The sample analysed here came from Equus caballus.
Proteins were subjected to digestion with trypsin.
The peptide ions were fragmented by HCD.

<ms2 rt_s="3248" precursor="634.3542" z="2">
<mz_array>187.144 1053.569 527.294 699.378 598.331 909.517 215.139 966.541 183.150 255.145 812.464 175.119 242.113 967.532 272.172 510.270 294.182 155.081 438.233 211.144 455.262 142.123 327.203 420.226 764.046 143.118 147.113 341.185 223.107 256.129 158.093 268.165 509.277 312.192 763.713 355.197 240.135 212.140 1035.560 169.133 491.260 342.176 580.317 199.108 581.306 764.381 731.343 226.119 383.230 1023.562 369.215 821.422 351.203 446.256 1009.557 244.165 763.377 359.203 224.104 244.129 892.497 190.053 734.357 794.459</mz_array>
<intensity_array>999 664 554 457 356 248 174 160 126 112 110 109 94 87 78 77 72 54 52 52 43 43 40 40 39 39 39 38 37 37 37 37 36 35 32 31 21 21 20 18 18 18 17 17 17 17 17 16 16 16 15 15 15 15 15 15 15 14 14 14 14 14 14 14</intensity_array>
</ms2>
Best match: TISGPLTAPASPR (very high)
Mods: none; Chemical formula: C55H94N16O18; Precursor mass error: +0.5 ppm; Intensity explained: 84%; Cleavages seen: 10 of 12; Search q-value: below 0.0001; Species: Equus caballus; Neutral mass: 1266.694 Da
Assigned peaks:
GP internal: 155.081
y1-NH3: 158.093
y1: 175.119
PL-CO internal: 183.150
a2: 187.144
PL internal: 211.144
b2: 215.139
SGP-H2O internal: 224.104
APA internal: 240.135
SGP internal: 242.113
y2-NH3: 255.145
PAS internal: 256.129
GPL internal: 268.165
y2: 272.172
PLT-H2O internal: 294.182
PLT internal: 312.192
b4-H2O: 341.185
y3-NH3: 342.176
ISGP internal: 355.197
y3: 359.203
GPLT internal: 369.215
PLTA internal: 383.230
b5-H2O: 438.233
y9-H2O++: 446.256
y9++: 455.262
y5-NH3: 510.270
y5: 527.294
y6-H2O: 580.317
y6-NH3: 581.306
y6: 598.331
y7: 699.378
y8-H2O: 794.459
y8: 812.464
y9-NH3: 892.497
y10: 966.541
y11-H2O: 1035.560
y11: 1053.569